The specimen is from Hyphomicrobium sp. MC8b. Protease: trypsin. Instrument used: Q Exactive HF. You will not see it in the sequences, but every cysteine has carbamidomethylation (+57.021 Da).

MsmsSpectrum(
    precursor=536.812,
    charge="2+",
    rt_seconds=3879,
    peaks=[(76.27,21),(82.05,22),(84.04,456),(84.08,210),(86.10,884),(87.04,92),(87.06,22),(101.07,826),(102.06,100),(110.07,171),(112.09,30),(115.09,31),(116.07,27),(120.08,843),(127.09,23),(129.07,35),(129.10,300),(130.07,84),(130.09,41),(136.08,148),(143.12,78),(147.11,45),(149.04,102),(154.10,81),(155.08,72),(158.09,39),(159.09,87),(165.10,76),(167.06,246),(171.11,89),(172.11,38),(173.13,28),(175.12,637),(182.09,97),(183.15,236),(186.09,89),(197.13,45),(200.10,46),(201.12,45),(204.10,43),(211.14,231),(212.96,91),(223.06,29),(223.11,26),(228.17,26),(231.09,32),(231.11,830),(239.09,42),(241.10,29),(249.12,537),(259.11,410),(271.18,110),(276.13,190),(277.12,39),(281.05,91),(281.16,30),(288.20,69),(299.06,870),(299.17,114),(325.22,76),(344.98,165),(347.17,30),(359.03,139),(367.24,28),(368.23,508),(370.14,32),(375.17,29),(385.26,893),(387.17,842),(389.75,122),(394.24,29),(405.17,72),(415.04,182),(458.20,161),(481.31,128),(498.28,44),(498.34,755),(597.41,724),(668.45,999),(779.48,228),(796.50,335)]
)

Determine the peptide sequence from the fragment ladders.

At charge 2+, a precursor m/z of 536.812 gives a neutral mass of 1071.609 Da.

With water plus a proton (19.018) as the starting point, the y ladder from the C-terminus reads:
y1 175.12: +156.10 = R
y2 288.20: +113.08 = L/I
y3 385.26: +97.06 = P
y4 498.34: +113.08 = L/I
y5 597.41: +99.07 = V
y6 668.45: +71.04 = A
y7 796.50: +128.05 = Q
Step from the final y ion to the whole peptide (MH+): 276.12 = a mass that would fit E + F

b series, N-terminal residue first, counted from a proton (1.007):
b2 277.12: +276.11 = a mass that would fit E + F
b3 405.17: +128.05 = Q

Sequence with mass gaps: [gap 276.11]QAVLPLR. L = Leu or Ile.

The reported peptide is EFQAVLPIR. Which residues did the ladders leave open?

- EF: calculated 276.111, observed 276.11
The whole peptide comes to 1071.608 Da, against 1071.609 measured.

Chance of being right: 99%
Fragment assignments: 175.12 = y1; 288.20 = y2; 385.26 = y3; 498.34 = y4; 597.41 = y5; 668.45 = y6; 796.50 = y7; 277.12 = b2; 405.17 = b3; 158.09 = y1-NH3; 271.18 = y2-NH3; 367.24 = y3-H2O; 368.23 = y3-NH3; 481.31 = y4-NH3; 779.48 = y7-NH3; 259.11 = b2-H2O; 387.17 = b3-H2O; 458.20 = b4-H2O; 102.06 = a1; 249.12 = a2; 143.12 = int(AV-CO); 171.11 = int(AV); 172.11 = int(QA-CO); 183.15 = int(LP-CO); 200.10 = int(QA); 211.14 = int(LP); 276.13 = int(FQ); 299.17 = int(QAV); 347.17 = int(FQA); 84.04 = immonium E-H2O; 86.10 = immonium L/I; 101.07 = immonium Q; 112.09 = immonium R-NH3; 120.08 = immonium F